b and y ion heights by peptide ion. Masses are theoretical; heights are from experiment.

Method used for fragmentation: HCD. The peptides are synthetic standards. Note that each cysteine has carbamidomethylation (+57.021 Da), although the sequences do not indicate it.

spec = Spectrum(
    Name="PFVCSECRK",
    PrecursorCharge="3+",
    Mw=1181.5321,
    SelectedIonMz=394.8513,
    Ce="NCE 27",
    masses=[147.113, 152.111, 232.126, 245.128, 296.647, 303.214, 340.163, 344.197, 420.179, 463.245, 469.713, 504.228, 518.721, 543.247, 591.260, 592.287, 679.319, 720.302, 839.350, 938.418],
    heights=[0.03, 0.01, 0.09, 0.21, 0.01, 0.03, 0.04, 0.08, 0.75, 0.25, 0.79, 0.04, 0.01, 1.00, 0.02, 0.11, 0.35, 0.01, 0.49, 0.03],
    ann=["y1", "y2++", "y3++", "b2", "y4++", "y2", "y5++", "b3", "y6++", "y3", "y7++", "b4", "b8++", "y8++", "b5", "y4", "y5", "b6", "y6", "y7"]
)

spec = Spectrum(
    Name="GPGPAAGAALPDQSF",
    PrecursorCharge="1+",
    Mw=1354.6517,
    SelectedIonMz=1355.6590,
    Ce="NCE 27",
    masses=[155.081, 212.103, 309.156, 380.193, 381.177, 451.230, 508.251, 579.289, 593.257, 650.326, 706.341, 763.410, 777.378, 848.415, 860.462, 905.436, 975.489, 976.473, 1047.510, 1103.548, 1144.563, 1190.580, 1201.585, 1298.638],
    heights=[0.01, 0.01, 0.01, 0.07, 0.01, 0.13, 0.06, 0.14, 0.41, 0.29, 0.16, 1.00, 0.03, 0.02, 0.03, 0.06, 0.13, 0.04, 0.01, 0.07, 0.06, 0.06, 0.07, 0.02],
    ann=["b2", "b3", "b4", "b5", "y3", "b6", "b7", "b8", "y5", "b9", "y6", "b10", "y7", "y8", "b11", "y9", "b12", "y10", "y11", "b13", "y12", "b14", "y13", "y14"]
)

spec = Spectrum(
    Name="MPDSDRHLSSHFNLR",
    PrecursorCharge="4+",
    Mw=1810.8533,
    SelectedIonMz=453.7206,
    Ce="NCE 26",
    masses=[144.605, 175.119, 229.101, 275.161, 288.203, 343.690, 387.206, 402.246, 421.856, 422.899, 430.722, 461.241, 487.264, 490.252, 528.594, 549.314, 555.794, 560.945, 633.844, 686.373, 734.874, 773.405, 792.387, 860.437, 973.521],
    heights=[0.01, 0.01, 0.01, 0.01, 0.01, 0.03, 0.01, 0.04, 0.01, 0.02, 0.02, 0.01, 0.02, 0.11, 0.15, 0.08, 0.01, 1.00, 0.02, 0.02, 0.05, 0.02, 0.09, 0.03, 0.01],
    ann=["y2++", "y1", "b2", "y4++", "y2", "y5++", "y6++", "y3", "b11+++", "y10+++", "y7++", "y11+++", "y8++", "y12+++", "y13+++", "y4", "y9++", "y14+++", "y10++", "y5", "y12++", "y6", "y13++", "y7", "y8"]
)

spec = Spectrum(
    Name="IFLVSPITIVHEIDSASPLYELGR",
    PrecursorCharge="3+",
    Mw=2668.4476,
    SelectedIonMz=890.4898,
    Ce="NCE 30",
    masses=[175.119, 232.140, 261.160, 345.224, 374.244, 424.237, 473.312, 474.267, 560.344, 637.330, 793.894, 843.428, 847.467, 934.499, 950.494, 1005.536, 1007.036, 1055.563, 1092.568, 1099.079, 1148.613, 1205.155, 1207.595, 1278.689, 1320.679, 1449.722, 1586.781, 1685.849],
    heights=[0.05, 0.02, 1.00, 0.05, 0.40, 0.05, 0.03, 0.05, 0.02, 0.05, 0.11, 0.05, 0.23, 0.16, 0.08, 0.06, 0.02, 0.34, 0.21, 0.53, 0.21, 0.23, 0.19, 0.05, 0.13, 0.14, 0.18, 0.07],
    ann=["y1", "y2", "b2", "y3", "b3", "y7++", "b4", "y4", "b5", "y5", "y14++", "y15++", "y7", "y8", "y17++", "y9", "y18++", "y19++", "y10", "y20++", "y21++", "y22++", "y11", "y23++", "y12", "y13", "y14", "y15"]
)

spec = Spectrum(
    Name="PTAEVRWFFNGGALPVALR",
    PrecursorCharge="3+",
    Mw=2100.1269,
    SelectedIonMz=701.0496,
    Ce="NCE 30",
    masses=[175.119, 199.108, 278.184, 288.203, 399.187, 420.722, 555.361, 624.812, 653.322, 654.357, 668.445, 681.833, 802.446, 851.981, 853.525, 907.473, 916.502, 952.021, 967.568, 987.505, 1002.544],
    heights=[0.22, 0.37, 0.13, 0.08, 0.22, 0.09, 1.00, 0.14, 0.13, 0.17, 0.15, 0.10, 0.23, 0.19, 0.32, 0.14, 0.19, 0.88, 0.17, 0.14, 0.84],
    ann=["y1", "b2", "y5++", "y2", "b4", "b7++", "y5", "b10++", "b11++", "b6", "y6", "b12++", "y14++", "y15++", "y9", "b17++", "y16++", "y17++", "y10", "b8", "y18++"]
)

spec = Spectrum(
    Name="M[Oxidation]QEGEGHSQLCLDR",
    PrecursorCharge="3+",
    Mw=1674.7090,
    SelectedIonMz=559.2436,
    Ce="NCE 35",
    masses=[175.119, 276.101, 290.146, 393.148, 403.230, 405.144, 514.751, 543.261, 563.261, 607.783, 636.294, 676.345, 700.815, 804.403, 891.435, 1028.494, 1085.516],
    heights=[0.85, 0.14, 0.15, 0.03, 0.25, 0.11, 0.19, 0.21, 0.65, 0.02, 0.49, 0.58, 0.23, 0.37, 1.00, 0.07, 0.09],
    ann=["y1", "b2", "y2", "b7++", "y3", "b3", "y8++", "y9++", "y4", "y10++", "y11++", "y5", "y12++", "y6", "y7", "y8", "y9"]
)

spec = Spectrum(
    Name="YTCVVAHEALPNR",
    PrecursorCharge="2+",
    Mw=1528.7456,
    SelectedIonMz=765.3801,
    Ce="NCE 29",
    masses=[175.119, 265.118, 289.162, 386.215, 418.722, 425.149, 454.241, 499.299, 503.775, 524.217, 553.309, 570.336, 623.286, 633.325, 683.848, 694.323, 699.378, 831.382, 836.437, 907.474, 960.424, 1006.543, 1031.462, 1105.611, 1144.546, 1265.642, 1355.641],
    heights=[0.10, 0.12, 0.02, 0.67, 0.10, 0.37, 0.08, 0.20, 0.13, 0.30, 0.10, 0.30, 0.13, 0.66, 0.37, 0.07, 0.36, 0.12, 0.76, 1.00, 0.14, 0.70, 0.16, 0.21, 0.26, 0.17, 0.02],
    ann=["y1", "b2", "y2", "y3", "y7++", "b3", "y8++", "y4", "y9++", "b4", "y10++", "y5", "b5", "y11++", "y12++", "b6", "y6", "b7", "y7", "y8", "b8", "y9", "b9", "y10", "b10", "y11", "b12"]
)

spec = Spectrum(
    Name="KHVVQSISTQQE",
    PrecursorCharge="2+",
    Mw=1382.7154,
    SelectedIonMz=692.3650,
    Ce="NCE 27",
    masses=[148.060, 266.161, 276.119, 365.230, 396.740, 404.178, 440.256, 464.298, 490.780, 505.225, 554.809, 592.257, 592.357, 618.838, 679.389, 705.341, 792.473, 879.505, 920.432, 980.552, 1019.500, 1108.611, 1236.670],
    heights=[0.14, 0.15, 0.86, 0.39, 0.04, 0.21, 0.08, 0.44, 0.08, 0.11, 0.48, 0.26, 0.37, 1.00, 0.18, 0.08, 0.97, 0.41, 0.11, 0.39, 0.08, 0.86, 0.03],
    ann=["y1", "b2", "y2", "b3", "b7++", "y3", "b8++", "b4", "b9++", "y4", "b10++", "y5", "b5", "b11++", "b6", "y6", "b7", "b8", "y8", "b9", "y9", "b10", "b11"]
)

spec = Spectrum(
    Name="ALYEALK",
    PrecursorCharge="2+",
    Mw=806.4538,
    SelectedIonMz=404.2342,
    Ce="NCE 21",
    masses=[147.113, 185.128, 260.197, 312.174, 331.234, 368.716, 460.277, 623.340, 736.424],
    heights=[0.05, 0.25, 0.03, 0.07, 0.04, 0.11, 0.10, 1.00, 0.07],
    ann=["y1", "b2", "y2", "y5++", "y3", "y6++", "y4", "y5", "y6"]
)

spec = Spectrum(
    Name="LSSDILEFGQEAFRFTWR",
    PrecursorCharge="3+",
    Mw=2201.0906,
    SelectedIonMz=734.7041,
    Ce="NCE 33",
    masses=[175.119, 201.123, 403.182, 516.266, 609.314, 649.325, 722.860, 787.381, 843.923, 900.465, 957.979, 1001.495, 1045.010],
    heights=[0.16, 0.31, 0.25, 0.09, 0.05, 0.20, 0.50, 0.62, 1.00, 0.30, 0.26, 0.55, 0.44],
    ann=["y1", "b2", "b4", "b5", "y4", "y10++", "y11++", "y12++", "y13++", "y14++", "y15++", "y16++", "y17++"]
)

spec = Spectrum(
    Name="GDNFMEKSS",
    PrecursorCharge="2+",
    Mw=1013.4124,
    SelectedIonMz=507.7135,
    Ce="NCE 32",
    masses=[106.050, 173.056, 193.082, 287.099, 321.177, 364.668, 434.167, 450.219, 565.208, 581.260, 694.250, 728.328, 842.371, 909.377],
    heights=[0.33, 0.41, 0.29, 0.52, 0.83, 0.05, 0.19, 0.70, 0.06, 1.00, 0.01, 0.29, 0.11, 0.09],
    ann=["y1", "b2", "y2", "b3", "y3", "y6++", "b4", "y4", "b5", "y5", "b6", "y6", "y7", "b8"]
)

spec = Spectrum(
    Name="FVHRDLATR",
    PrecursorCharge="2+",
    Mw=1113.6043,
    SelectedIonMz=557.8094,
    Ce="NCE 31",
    masses=[175.119, 247.144, 276.167, 347.204, 366.212, 384.203, 384.711, 420.230, 434.741, 460.288, 470.754, 484.275, 540.304, 575.315, 655.331, 768.415, 839.452, 868.475, 940.500],
    heights=[0.64, 0.08, 0.06, 0.08, 0.04, 0.17, 0.05, 0.08, 0.19, 1.00, 0.06, 0.05, 0.40, 0.31, 0.84, 0.08, 0.16, 0.03, 0.18],
    ann=["y1", "b2", "y2", "y3", "y6++", "b3", "b6++", "b7++", "y7++", "y4", "b8++", "y8++", "b4", "y5", "b5", "b6", "b7", "y7", "b8"]
)

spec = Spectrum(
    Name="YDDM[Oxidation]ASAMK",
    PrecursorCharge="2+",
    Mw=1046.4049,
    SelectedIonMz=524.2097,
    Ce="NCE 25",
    masses=[147.113, 278.153, 279.098, 349.190, 385.165, 394.124, 436.222, 442.678, 507.260, 541.160, 612.197, 654.295, 699.229, 769.322, 884.349, 901.307],
    heights=[0.19, 0.10, 0.59, 0.10, 0.08, 0.17, 0.17, 0.04, 0.21, 0.06, 0.04, 0.17, 0.02, 1.00, 0.79, 0.04],
    ann=["y1", "y2", "b2", "y3", "y7++", "b3", "y4", "y8++", "y5", "b4", "b5", "y6", "b6", "y7", "y8", "b8"]
)

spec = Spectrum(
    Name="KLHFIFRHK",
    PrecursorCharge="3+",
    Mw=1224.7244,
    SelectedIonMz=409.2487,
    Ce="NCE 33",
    masses=[147.113, 242.186, 284.172, 294.174, 379.245, 424.250, 440.273, 492.780, 526.314, 540.317, 549.322, 587.341, 700.425, 847.494],
    heights=[0.32, 0.05, 0.13, 0.03, 0.22, 0.06, 0.12, 0.48, 0.16, 0.07, 0.18, 0.68, 0.72, 1.00],
    ann=["y1", "b2", "y2", "y4++", "b3", "y6++", "y3", "y7++", "b4", "b8++", "y8++", "y4", "y5", "y6"]
)